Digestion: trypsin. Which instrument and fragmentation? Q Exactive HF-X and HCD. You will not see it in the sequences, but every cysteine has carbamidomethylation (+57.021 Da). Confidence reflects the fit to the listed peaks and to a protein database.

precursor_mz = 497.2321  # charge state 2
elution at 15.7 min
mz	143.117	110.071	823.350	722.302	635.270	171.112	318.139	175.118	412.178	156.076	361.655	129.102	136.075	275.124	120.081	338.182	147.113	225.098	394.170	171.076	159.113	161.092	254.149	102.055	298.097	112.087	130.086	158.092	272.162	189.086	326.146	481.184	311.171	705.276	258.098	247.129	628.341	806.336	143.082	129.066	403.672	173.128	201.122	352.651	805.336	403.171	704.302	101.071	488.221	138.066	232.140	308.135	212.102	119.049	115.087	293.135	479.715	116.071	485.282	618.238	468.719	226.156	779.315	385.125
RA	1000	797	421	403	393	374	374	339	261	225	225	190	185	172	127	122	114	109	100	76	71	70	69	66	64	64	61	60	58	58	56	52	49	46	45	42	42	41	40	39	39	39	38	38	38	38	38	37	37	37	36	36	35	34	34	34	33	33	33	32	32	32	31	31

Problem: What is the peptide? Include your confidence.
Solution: GLTSHCYR (prob. 98%)

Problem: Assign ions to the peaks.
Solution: 175.12 [y1], 338.18 [y2], 635.27 [y4], 318.14 [y4^2], 722.30 [y5], 361.66 [y5^2], 823.35 [y6], 412.18 [y6^2], 468.72 [y7^2], 171.11 [b2], 272.16 [b3], 158.09 [y1-17], 481.18 [y3-17], 618.24 [y4-17], 705.28 [y5-17], 352.65 [y5-18^2], 805.34 [y6-18], 403.17 [y6-18^2], 254.15 [b3-18], 143.12 [a2], 488.22 [parent-18^2], 161.09 [TS-28 internal], 171.08 [TS-18 internal], 189.09 [TS internal], 225.10 [SH internal], 298.10 [HC internal], 308.14 [TSH-18 internal], 326.15 [TSH internal], 385.13 [SHC internal], 110.07 [imm. H], 112.09 [imm. R-17], 136.08 [imm. Y], 403.67 [y6-18^2 iso1]

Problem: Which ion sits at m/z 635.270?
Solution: The peak at m/z 635.270 comes from y4, that is, the last 4 residues (HCYR), charge 1+.

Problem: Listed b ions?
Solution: b2 and b3.

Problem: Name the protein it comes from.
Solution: Phenylalanine--tRNA ligase, chloroplastic/mitochondrial (At3g58140, Q94K73), residues 387 to 394; number of other genes with the same peptide: 1.